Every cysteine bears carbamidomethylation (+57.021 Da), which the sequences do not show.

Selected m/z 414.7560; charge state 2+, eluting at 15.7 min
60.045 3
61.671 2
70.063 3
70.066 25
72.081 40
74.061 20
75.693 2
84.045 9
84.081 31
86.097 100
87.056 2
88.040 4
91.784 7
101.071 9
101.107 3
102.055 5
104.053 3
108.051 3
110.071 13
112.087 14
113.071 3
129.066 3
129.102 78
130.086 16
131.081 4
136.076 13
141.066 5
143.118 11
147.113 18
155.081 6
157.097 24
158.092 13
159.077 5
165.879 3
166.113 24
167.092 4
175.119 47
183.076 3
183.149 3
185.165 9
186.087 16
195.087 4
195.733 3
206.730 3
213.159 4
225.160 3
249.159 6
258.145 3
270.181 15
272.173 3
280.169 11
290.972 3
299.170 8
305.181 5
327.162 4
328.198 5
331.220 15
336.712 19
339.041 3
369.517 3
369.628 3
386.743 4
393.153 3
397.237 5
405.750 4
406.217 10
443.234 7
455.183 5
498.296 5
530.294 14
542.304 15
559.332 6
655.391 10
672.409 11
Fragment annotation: 175.119 y1; 331.220 y2; 559.332 y4; 280.169 y4²⁺; 672.409 y5; 336.712 y5²⁺; 157.097 b2; 270.181 b3; 498.296 b5; 158.092 y1-NH3; 443.234 y3-NH3; 542.304 y4-NH3; 655.391 y5-NH3; 328.198 y5-NH3²⁺; 129.102 a2; 405.750 precursor-H2O²⁺; 185.165 internal VI-CO; 213.159 internal VI; 72.081 immonium V; 84.045 immonium E-H2O; 86.097 immonium L/I; 102.055 immonium E; 112.087 immonium R-NH3
Leading candidate: GVIVERR
Posterior probability: 0.65

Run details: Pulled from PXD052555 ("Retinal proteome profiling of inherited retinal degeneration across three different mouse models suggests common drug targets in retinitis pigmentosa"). Organism(s): Mus musculus. Sample details: material: retina; genotype: Pde6b rd10 homozygous; health: retinitis pigmentosa model; time: postnatal day 38; setting: dark rearing to postnatal day 28, then cyclic light rearing for 9 days; sex: female. Protease used: trypsin. Spectra were recorded on Q Exactive using HCD fragmentation.